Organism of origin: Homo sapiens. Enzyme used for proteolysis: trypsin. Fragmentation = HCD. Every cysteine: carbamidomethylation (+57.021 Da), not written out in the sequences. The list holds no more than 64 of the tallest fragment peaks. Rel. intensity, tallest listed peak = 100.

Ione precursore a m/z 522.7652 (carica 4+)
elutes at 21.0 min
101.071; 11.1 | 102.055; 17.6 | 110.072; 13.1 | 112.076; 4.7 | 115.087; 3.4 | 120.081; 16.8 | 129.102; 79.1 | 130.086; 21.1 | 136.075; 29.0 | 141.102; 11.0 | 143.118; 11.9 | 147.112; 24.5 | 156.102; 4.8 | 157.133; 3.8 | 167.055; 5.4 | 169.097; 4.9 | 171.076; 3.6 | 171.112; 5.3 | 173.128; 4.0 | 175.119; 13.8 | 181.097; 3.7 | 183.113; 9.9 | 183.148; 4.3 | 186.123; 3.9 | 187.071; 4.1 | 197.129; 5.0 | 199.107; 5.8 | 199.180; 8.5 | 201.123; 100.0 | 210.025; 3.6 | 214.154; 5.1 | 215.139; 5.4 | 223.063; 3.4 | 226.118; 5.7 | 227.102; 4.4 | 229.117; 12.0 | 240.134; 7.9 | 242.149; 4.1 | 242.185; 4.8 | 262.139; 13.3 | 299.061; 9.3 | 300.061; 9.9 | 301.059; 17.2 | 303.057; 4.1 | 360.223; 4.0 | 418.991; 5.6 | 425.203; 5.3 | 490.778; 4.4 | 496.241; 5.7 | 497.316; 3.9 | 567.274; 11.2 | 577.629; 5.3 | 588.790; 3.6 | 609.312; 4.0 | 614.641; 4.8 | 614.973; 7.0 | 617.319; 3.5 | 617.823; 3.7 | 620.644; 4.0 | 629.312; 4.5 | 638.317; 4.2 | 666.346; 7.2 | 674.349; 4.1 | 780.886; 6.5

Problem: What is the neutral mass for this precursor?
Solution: Taking the proton mass 1.00728 off the m/z and then multiplying by 4 gives 2087.032 Da.

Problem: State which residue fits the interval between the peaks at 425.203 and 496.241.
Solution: Subtraction gives 71.038, which matches the residue mass of alanine (A) (71.037).

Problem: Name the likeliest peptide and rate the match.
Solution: DLEGLSQRHEEKVAAYDK
Confidence: 99%
Alternative assignments: none close

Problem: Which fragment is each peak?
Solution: immonium Q = 101.07 | immonium E = 102.06 | immonium H = 110.07 | y1-H2O = 129.10 | y1-NH3 = 130.09 | immonium Y = 136.08 | y1 = 147.11 | a2 = 201.12 | b2 = 229.12 | int VAA = 242.15 | y2 = 262.14 | y3 = 425.20 | y4 = 496.24 | y5 = 567.27 | y15³⁺ = 577.63 | y16³⁺ = 620.64 | y6 = 666.35 | y13²⁺ = 780.89

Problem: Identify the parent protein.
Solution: Myosin-9 (MYH9, P35579), residues 1393 to 1410.

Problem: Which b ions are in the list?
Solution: b2.